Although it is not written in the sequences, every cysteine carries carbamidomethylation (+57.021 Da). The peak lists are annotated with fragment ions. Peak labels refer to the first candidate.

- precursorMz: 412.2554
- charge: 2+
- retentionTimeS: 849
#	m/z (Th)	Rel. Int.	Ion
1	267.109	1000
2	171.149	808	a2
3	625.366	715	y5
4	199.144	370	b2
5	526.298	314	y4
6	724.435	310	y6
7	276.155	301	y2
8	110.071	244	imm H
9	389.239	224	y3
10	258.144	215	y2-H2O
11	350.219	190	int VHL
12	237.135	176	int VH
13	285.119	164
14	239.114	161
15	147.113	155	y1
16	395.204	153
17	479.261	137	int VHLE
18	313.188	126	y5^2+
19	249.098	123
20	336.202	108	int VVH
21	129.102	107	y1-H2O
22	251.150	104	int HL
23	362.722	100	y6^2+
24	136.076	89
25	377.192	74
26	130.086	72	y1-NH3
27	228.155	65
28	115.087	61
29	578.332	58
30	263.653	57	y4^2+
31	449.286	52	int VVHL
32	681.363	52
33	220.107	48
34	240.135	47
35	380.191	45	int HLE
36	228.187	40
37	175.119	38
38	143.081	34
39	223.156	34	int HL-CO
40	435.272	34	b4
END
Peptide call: VVVHLEK [high, 99%]
Mods: none
Precursor error: -0.1 ppm
Intensity explained: 69%
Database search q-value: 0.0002
Organism: Equus caballus
Observed mass: 822.496 Da

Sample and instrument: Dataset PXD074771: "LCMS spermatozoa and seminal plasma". The sample was taken from Equus caballus. Conditions of this sample: material: seminal plasma. Digestion of the proteins employed trypsin. Tandem mass spectra were obtained on Q Exactive HF by means of HCD fragmentation.